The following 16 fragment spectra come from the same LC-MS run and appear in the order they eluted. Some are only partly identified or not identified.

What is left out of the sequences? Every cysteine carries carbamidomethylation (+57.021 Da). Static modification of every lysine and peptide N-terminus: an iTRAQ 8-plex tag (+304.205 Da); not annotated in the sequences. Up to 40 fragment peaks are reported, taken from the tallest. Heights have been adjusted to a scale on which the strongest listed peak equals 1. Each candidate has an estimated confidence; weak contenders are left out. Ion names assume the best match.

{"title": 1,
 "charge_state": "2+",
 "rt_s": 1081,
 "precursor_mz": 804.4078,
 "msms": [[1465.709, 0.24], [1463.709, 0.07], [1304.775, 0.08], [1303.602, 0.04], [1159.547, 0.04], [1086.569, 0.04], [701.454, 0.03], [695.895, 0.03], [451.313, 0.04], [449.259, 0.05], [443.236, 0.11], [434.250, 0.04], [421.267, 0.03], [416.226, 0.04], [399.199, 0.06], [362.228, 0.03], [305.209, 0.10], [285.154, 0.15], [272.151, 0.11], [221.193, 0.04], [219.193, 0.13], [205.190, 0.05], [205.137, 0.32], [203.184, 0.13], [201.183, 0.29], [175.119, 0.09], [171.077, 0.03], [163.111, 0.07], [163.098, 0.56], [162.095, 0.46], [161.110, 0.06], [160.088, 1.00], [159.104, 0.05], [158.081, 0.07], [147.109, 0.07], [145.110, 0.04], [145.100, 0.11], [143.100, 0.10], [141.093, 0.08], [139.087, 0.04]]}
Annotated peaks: 175.12 -> y1; 305.21 -> tag ion; 362.23 -> b1; 399.20 -> y4-17; 416.23 -> y4; 421.27 -> a2; 449.26 -> b2; 1159.55 -> y13
Proposed peptides:
* GSP[Oxidation]GGP[Oxidation]GAAGFP[Oxidation]GAR 0.35

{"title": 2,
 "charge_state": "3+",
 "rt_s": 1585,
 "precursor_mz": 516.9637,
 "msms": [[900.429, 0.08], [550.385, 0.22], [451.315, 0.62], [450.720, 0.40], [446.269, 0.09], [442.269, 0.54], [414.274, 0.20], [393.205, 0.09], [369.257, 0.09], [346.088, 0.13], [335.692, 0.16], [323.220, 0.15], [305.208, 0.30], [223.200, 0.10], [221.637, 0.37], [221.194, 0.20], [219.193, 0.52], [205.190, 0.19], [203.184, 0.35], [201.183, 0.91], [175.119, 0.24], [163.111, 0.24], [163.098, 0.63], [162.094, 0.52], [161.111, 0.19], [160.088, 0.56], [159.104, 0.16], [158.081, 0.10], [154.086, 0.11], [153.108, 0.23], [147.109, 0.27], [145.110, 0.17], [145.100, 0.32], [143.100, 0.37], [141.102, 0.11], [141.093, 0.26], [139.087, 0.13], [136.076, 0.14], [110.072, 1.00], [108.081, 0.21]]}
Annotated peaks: 110.07 -> imm H; 221.64 -> b1(2+); 305.21 -> tag ion; 335.69 -> b3(2+); 346.09 -> int. N[Deamidated]DD; 393.21 -> b4(2+); 414.27 -> a1; 442.27 -> b1; 450.72 -> b5(2+); 451.32 -> y1; 550.39 -> y2; 900.43 -> b5
Proposed peptides:
* HLN[Deamidated]DDVVK 0.98

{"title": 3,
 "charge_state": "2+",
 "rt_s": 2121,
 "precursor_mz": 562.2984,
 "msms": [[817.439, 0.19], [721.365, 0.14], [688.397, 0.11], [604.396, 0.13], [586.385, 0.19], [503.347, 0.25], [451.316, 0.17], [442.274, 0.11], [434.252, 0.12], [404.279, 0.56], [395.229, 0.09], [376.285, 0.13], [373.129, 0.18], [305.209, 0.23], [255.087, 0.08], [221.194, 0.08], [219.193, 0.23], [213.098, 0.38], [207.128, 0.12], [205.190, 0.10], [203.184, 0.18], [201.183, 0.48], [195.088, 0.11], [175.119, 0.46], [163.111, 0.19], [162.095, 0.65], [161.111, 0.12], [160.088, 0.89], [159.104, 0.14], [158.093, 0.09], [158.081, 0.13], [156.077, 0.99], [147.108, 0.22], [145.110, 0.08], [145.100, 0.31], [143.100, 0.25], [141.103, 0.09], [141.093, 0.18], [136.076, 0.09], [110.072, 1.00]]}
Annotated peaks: 110.07 -> imm H; 156.08 -> y1; 195.09 -> y2-18; 213.10 -> y2; 373.13 -> y3; 376.29 -> a1; 404.28 -> b1; 503.35 -> b2; 586.39 -> b3-18; 604.40 -> b3
Proposed peptides:
* VVTFCGH 0.99

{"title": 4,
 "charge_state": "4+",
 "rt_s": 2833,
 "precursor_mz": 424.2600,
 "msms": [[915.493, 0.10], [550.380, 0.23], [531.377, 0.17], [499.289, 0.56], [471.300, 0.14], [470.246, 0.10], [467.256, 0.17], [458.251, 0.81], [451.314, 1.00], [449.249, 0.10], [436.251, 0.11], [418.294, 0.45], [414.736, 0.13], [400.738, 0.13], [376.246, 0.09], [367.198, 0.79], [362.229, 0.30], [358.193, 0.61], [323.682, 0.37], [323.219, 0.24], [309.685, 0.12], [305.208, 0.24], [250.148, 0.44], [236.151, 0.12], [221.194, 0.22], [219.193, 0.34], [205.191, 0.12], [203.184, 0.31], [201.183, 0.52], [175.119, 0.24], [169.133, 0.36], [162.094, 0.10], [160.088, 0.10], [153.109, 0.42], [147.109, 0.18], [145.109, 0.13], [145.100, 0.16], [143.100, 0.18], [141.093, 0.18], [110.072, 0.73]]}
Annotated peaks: 110.07 -> imm H; 250.15 -> b2(2+); 305.21 -> tag ion; 323.68 -> b3(2+); 358.19 -> b4-18(2+); 362.23 -> b1; 367.20 -> b4(2+); 414.74 -> b5-18(2+); 451.31 -> y1; 458.25 -> b6-18(2+); 467.26 -> b6(2+); 471.30 -> a2; 499.29 -> b2; 550.38 -> y2; 915.49 -> b6-18
Proposed peptides:
* GHFSISIPVK isolated at M+1 0.99

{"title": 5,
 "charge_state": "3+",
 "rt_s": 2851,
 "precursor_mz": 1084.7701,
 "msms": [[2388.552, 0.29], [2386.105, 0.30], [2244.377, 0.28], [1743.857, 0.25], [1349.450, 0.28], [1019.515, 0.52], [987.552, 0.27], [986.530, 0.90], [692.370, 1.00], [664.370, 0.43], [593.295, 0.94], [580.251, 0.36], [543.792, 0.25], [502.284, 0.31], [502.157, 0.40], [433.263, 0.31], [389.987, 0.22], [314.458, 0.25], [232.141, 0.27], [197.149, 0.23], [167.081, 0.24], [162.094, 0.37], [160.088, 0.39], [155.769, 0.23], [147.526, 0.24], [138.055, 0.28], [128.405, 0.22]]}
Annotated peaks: 232.14 -> y2; 433.26 -> b1; 502.16 -> int. PCED; 580.25 -> y5; 593.30 -> b2; 664.37 -> a3; 692.37 -> b3; 1019.52 -> b6
Proposed peptides:
* QCVPTEPCEDAEDDCGNDFQCSTGR isolated at M+1 0.85

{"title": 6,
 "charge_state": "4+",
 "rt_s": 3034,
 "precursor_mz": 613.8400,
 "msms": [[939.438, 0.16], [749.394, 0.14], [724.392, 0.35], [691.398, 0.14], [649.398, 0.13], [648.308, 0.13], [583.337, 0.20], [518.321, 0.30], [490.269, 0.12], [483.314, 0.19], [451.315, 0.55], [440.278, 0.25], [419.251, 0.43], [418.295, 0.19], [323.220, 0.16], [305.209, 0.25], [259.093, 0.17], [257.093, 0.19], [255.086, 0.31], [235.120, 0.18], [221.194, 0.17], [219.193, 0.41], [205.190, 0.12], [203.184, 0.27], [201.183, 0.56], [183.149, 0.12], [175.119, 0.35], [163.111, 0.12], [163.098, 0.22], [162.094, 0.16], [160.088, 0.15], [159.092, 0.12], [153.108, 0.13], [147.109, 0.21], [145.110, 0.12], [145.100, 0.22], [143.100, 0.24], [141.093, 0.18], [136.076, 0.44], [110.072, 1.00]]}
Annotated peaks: 110.07 -> imm H; 175.12 -> y1; 305.21 -> tag ion; 418.30 -> b1; 483.31 -> b3(2+); 648.31 -> y6; 649.40 -> b6(2+); 691.40 -> b7-17(2+); 939.44 -> y9
Proposed peptides:
* IKDFANTIPGHGGIMDR isolated at M+2 0.50

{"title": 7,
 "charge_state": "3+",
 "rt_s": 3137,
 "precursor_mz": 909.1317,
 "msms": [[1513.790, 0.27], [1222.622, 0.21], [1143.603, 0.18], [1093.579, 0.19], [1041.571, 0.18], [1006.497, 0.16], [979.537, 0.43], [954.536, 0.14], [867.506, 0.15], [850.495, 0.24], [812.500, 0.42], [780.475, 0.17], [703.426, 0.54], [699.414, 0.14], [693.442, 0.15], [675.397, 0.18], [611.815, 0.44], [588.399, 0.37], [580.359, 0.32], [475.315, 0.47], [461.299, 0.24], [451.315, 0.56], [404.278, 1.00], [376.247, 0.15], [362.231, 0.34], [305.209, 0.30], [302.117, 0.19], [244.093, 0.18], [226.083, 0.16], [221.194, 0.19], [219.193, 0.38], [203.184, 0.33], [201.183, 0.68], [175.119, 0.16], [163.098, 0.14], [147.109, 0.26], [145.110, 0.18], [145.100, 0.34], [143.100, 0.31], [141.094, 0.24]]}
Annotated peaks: 305.21 -> tag ion; 362.23 -> b1; 451.32 -> y1; 850.50 -> b5; 979.54 -> b6; 1093.58 -> b7; 1222.62 -> b8
Proposed peptides:
* GDFLLQ[Deamidated]NEESSVQYCQAK 0.60

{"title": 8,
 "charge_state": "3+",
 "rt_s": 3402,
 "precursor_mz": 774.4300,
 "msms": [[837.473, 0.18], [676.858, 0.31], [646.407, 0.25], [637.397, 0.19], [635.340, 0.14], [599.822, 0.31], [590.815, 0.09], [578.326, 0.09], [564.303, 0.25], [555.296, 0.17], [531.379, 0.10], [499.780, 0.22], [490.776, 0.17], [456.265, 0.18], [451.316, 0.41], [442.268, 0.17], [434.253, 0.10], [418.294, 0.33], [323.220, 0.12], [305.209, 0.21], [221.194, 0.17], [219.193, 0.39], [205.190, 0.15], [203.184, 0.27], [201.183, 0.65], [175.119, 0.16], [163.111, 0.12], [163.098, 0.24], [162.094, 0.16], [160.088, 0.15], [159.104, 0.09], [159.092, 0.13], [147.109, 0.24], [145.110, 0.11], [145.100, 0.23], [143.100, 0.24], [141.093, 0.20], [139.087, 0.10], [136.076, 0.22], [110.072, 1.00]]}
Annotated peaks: 110.07 -> imm H; 159.09 -> imm W; 418.29 -> b1; 451.32 -> y1; 456.27 -> b6(2+); 490.78 -> b7-18(2+); 499.78 -> b7(2+); 531.38 -> b2; 555.30 -> b8-18(2+); 564.30 -> b8(2+); 590.82 -> b9-18(2+); 599.82 -> b9(2+); 635.34 -> b10(2+); 637.40 -> y2; 646.41 -> b3; 676.86 -> b11-18(2+); 837.47 -> y4
Proposed peptides:
* LIDAGHSEAATIAEWK isolated at M+1 0.99

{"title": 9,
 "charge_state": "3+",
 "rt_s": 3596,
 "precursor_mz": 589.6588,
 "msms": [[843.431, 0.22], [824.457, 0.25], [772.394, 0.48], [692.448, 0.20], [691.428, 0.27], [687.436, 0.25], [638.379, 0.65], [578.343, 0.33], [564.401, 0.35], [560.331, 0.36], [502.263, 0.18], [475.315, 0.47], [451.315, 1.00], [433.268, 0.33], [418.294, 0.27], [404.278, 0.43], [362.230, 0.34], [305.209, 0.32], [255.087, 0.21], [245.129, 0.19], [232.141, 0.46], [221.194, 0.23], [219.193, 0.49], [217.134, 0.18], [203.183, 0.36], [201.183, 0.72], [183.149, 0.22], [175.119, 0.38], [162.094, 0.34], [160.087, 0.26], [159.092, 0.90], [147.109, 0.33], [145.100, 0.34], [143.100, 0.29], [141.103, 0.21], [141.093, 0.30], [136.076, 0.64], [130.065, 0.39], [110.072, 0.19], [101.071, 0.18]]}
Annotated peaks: 136.08 -> imm Y; 159.09 -> imm W; 175.12 -> y1; 232.14 -> y2; 305.21 -> tag ion; 362.23 -> b1; 475.32 -> b2; 638.38 -> b3; 772.39 -> y7; 824.46 -> b4; 843.43 -> y8
Proposed peptides:
* GLYWVAPLNTDGR isolated at M+1 0.99

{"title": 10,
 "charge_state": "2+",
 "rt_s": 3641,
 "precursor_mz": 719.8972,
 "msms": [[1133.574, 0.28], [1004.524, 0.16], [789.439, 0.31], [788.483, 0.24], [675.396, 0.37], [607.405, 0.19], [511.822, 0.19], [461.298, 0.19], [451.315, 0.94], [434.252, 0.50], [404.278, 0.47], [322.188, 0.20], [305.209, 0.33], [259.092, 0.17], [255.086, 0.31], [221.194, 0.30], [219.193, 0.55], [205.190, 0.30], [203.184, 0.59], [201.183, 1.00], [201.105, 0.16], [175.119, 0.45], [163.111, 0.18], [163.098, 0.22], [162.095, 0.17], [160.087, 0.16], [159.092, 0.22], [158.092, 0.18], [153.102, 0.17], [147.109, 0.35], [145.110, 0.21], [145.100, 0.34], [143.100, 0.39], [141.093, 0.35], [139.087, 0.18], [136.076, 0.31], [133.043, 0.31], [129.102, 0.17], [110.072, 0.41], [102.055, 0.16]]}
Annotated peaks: 102.06 -> imm E; 158.09 -> y1-17; 159.09 -> imm W; 175.12 -> y1; 434.25 -> b1; 1004.52 -> y8
Proposed peptides:
* EALNMLTWR isolated at M+1 0.25

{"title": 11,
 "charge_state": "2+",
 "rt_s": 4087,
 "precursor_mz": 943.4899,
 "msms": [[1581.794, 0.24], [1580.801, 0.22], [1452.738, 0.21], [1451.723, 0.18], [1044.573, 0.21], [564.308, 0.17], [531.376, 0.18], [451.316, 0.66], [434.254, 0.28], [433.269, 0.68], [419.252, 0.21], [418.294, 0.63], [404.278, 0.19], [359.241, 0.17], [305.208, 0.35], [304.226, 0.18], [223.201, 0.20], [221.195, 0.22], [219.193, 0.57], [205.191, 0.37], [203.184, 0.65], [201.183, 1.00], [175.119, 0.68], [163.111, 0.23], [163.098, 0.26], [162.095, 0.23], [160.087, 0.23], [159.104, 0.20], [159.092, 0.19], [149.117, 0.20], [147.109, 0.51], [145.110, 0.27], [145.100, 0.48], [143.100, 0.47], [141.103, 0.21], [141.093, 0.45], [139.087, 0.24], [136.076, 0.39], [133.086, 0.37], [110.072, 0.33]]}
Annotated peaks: 175.12 -> y1; 359.24 -> y3; 433.27 -> b1; 564.31 -> b2; 1044.57 -> y10; 1451.72 -> y13; 1452.74 -> y13 M+1
Proposed peptides:
* QMFEGEVASLEALR isolated at M+2 0.65

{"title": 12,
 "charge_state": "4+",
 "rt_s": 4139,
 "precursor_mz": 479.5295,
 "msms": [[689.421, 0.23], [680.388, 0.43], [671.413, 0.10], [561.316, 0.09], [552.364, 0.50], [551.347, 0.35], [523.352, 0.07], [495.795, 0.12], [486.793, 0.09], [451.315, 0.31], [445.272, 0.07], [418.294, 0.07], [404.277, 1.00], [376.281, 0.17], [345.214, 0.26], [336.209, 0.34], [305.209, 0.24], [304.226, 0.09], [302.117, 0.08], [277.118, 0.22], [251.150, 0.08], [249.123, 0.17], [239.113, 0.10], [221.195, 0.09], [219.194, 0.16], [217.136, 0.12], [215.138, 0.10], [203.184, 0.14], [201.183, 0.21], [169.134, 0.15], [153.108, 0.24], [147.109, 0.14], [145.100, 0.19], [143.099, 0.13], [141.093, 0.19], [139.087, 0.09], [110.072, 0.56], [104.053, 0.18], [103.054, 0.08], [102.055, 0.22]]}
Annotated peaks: 102.06 -> imm E; 104.05 -> imm M; 110.07 -> imm H; 239.11 -> int. HT; 249.12 -> int. FE-28; 251.15 -> int. LH; 277.12 -> int. FE; 305.21 -> tag ion; 336.21 -> y3-18(2+); 345.21 -> y3(2+); 376.28 -> a1; 404.28 -> b1; 445.27 -> y5(2+); 451.32 -> y1; 486.79 -> y6-18(2+); 495.80 -> y6(2+); 523.35 -> a2; 551.35 -> b2; 552.36 -> y2; 561.32 -> y7(2+); 671.41 -> y3-18; 680.39 -> b3; 689.42 -> y3
Proposed peptides:
* VFELMTSLHTK isolated at M+1 0.99

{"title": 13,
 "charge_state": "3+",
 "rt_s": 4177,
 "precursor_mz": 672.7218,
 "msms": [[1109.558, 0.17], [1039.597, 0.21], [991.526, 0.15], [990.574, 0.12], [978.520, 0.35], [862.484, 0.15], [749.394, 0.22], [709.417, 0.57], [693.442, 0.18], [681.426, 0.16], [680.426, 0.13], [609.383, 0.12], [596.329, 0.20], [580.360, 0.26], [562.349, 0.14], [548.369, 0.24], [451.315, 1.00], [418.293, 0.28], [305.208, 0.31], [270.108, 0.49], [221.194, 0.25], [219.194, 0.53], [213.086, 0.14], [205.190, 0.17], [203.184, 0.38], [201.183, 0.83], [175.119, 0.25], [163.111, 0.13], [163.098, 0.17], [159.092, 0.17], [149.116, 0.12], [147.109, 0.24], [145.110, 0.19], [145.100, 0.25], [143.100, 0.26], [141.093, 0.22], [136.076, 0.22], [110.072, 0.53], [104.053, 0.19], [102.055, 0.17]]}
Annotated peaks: 102.06 -> imm E; 104.05 -> imm M; 270.11 -> int. PGD; 451.32 -> y1; 562.35 -> y2-18; 580.36 -> y2; 596.33 -> b3; 681.43 -> a4; 693.44 -> y3; 709.42 -> b4; 978.52 -> b7; 1109.56 -> b8
Proposed peptides:
* SFGLPGDMVLLEK isolated at M+2 0.99

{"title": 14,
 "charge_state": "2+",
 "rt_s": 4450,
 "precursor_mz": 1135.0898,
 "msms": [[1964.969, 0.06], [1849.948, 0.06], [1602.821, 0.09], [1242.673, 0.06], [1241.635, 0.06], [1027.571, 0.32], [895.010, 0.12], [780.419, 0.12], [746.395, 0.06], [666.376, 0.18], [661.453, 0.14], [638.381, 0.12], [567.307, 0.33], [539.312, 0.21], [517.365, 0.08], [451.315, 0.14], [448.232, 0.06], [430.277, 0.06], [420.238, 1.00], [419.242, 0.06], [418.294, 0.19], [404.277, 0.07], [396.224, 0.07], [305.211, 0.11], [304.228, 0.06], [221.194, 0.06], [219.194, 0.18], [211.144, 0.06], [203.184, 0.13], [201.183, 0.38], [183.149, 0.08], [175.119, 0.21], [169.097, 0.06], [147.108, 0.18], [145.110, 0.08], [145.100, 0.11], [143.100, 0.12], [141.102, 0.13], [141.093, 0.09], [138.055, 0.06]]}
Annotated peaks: 141.10 -> int. PA-28; 169.10 -> int. PA; 175.12 -> y1; 183.15 -> int. LP-28; 211.14 -> int. LP; 305.21 -> tag ion; 396.22 -> int. PALN; 420.24 -> b1; 448.23 -> y3; 539.31 -> a2; 567.31 -> b2; 638.38 -> a3; 666.38 -> b3; 746.40 -> y6; 780.42 -> b4; 1027.57 -> y9; 1602.82 -> y14
Proposed peptides:
* DFVNCSTLPALNLASWR isolated at M+1 0.99

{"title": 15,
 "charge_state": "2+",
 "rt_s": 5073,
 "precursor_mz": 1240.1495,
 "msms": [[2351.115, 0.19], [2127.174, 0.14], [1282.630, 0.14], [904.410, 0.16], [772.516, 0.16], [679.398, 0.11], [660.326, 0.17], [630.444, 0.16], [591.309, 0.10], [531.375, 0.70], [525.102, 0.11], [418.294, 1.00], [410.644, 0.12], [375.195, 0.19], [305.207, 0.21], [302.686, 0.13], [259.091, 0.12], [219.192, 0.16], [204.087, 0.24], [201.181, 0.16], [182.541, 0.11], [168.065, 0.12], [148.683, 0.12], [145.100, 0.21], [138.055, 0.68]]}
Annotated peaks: 375.20 -> y3; 418.29 -> b1; 531.38 -> b2; 660.33 -> y6; 772.52 -> b4
Proposed peptides:
* ILLQGTPVAQM[Oxidation]TEDAVDAER isolated at M+2 0.60
* ILLQGTP[Oxidation]VAQMTEDAVDAER isolated at M+2 0.25
The peaks do not settle the modification site.

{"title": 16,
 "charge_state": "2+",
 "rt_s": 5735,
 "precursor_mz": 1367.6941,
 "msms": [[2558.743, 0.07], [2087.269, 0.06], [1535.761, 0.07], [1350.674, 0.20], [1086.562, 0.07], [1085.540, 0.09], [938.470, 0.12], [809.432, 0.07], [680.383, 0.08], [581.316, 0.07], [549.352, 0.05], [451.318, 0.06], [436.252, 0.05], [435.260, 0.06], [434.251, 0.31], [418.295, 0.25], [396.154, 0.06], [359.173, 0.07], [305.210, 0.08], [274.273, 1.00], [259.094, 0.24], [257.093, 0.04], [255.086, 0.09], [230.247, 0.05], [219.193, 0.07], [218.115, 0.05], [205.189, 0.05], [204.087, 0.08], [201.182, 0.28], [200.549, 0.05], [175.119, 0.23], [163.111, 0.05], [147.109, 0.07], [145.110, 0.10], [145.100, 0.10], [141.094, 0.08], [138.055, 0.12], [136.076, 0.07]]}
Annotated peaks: 136.08 -> imm Y; 175.12 -> y1; 305.21 -> tag ion; 434.25 -> b1; 581.32 -> b2; 680.38 -> b3; 809.43 -> b4; 938.47 -> b5; 1085.54 -> b6; 1535.76 -> y13
Proposed peptides:
* EFVEEFIWPAIQSSALYEDR isolated at M+1 0.90

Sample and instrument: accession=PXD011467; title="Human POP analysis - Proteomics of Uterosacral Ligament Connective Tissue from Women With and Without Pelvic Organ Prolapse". Organism: Homo sapiens. Sample details: material: uterosacral ligament connective tissue. Digested with trypsin. Instrument for these spectra: Q Exactive.